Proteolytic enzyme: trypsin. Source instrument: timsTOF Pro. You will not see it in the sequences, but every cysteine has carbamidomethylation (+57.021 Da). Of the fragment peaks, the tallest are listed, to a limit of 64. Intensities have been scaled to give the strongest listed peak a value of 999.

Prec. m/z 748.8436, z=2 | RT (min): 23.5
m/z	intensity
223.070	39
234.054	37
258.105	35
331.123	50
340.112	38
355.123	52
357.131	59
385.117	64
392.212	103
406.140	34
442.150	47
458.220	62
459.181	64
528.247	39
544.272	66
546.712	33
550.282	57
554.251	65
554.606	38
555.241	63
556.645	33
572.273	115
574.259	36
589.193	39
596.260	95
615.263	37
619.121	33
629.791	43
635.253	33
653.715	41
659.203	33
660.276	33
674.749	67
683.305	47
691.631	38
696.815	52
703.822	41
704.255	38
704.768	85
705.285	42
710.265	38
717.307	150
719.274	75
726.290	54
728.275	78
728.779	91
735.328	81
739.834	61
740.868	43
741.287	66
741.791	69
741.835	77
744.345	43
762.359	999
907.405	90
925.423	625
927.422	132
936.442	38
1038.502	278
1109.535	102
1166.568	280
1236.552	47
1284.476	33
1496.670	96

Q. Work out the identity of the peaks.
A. 392.212 = y4, 550.282 = y6, 762.359 = y8, 925.423 = y9, 1038.502 = y10, 1109.535 = y11, 1166.568 = y12, 331.123 = b3, 459.181 = b5, 735.328 = b7, 744.345 = y8-H2O, 907.405 = y9-H2O, 683.305 = y14-NH3 2+, 442.150 = b5-NH3, 554.251 = b6-H2O, 555.241 = b6-NH3, 717.307 = b7-H2O, 739.834 = parent-H2O 2+, 1496.670 = parent, 258.105 = internal-EGA

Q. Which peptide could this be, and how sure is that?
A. NSEGALYPDGTTGSK
Confidence: 0.99

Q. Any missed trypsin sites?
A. Zero missed sites.

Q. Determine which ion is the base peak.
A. The m/z 762.359 peak is y8, meaning the last 8 residues (PDGTTGSK), charge 1+.

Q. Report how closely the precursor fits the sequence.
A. Using the theoretical m/z of 748.8468, one obtains an error of -4.3 ppm.